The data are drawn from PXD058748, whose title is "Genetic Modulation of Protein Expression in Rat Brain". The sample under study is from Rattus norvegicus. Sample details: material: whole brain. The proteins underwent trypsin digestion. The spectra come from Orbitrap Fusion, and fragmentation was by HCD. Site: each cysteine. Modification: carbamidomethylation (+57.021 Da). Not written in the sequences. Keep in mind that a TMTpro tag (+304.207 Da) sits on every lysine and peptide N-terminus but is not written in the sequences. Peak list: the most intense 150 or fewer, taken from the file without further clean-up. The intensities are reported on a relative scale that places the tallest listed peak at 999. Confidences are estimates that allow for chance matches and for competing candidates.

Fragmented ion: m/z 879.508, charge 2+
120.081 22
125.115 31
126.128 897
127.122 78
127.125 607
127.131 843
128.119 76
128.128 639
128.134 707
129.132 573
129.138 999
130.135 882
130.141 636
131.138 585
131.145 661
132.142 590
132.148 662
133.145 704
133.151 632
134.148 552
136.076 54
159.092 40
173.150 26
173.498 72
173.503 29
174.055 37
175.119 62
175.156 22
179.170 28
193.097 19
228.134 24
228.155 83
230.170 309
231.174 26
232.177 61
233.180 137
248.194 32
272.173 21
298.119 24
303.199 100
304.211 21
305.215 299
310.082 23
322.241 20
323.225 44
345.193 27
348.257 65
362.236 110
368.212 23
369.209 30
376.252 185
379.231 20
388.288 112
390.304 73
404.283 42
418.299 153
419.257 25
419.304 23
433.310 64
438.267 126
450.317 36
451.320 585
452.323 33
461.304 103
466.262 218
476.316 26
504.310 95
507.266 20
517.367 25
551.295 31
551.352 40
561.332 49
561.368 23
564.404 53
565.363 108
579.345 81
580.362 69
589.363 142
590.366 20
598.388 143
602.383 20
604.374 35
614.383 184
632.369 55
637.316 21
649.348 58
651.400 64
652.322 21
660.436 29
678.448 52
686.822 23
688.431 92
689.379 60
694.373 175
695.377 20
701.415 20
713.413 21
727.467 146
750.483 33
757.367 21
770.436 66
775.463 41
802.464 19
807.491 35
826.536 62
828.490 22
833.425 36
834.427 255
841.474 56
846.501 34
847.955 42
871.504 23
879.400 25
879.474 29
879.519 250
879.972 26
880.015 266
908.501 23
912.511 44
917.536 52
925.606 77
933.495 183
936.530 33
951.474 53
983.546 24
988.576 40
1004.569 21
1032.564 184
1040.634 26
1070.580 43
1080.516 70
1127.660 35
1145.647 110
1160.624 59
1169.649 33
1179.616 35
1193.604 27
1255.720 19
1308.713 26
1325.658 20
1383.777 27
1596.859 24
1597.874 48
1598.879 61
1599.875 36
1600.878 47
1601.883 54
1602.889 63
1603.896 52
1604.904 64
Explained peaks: 451.320 y1, 598.388 y2, 713.413 y3, 770.436 y4, 841.474 y5, 912.511 y6, 983.546 y7, 1070.580 y8, 1169.649 y9, 362.236 b1, 461.304 b2, 589.363 b3, 688.431 b4, 775.463 b5, 846.501 b6, 917.536 b7, 988.576 b8, 1160.624 b10, 828.490 b6-H2O, 433.310 a2, 561.368 a3, 660.436 a4, 120.081 F immonium, 305.215 whole tag, 126.128 tag reporter, 127.122 tag reporter, 127.125 tag reporter, 127.131 tag reporter, 128.128 tag reporter, 128.134 tag reporter, 129.132 tag reporter, 129.138 tag reporter, 130.135 tag reporter, 130.141 tag reporter, 131.138 tag reporter, 131.145 tag reporter, 132.142 tag reporter, 132.148 tag reporter, 133.145 tag reporter, 133.151 tag reporter, 134.148 tag reporter, 452.323 y1 isotope, 590.366 b3 isotope
Interpretation: GVQVSAAAGDFK
How sure: secure
PTMs: only the fixed ones
Formula: C66[13C]14H130N16[15N]4O23
Calculated mass: 1756.9969 Da
Share of listed intensity explained: 67%
Bond coverage: 11 of 11
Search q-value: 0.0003
Apparently also in the isolation window: AQGASDVVLYK, 2+, precursor 880.01. Ions: 504.310 b2, 561.332 b3, 614.383 y2, 632.369 b4, 727.467 y3, 826.536 y4, 834.427 b6, 925.606 y5, 933.495 b7, 1032.564 b8, 1040.634 y6, 1127.660 y7, 1145.647 b9, 1255.720 y9, 1308.713 b10, 1383.777 y10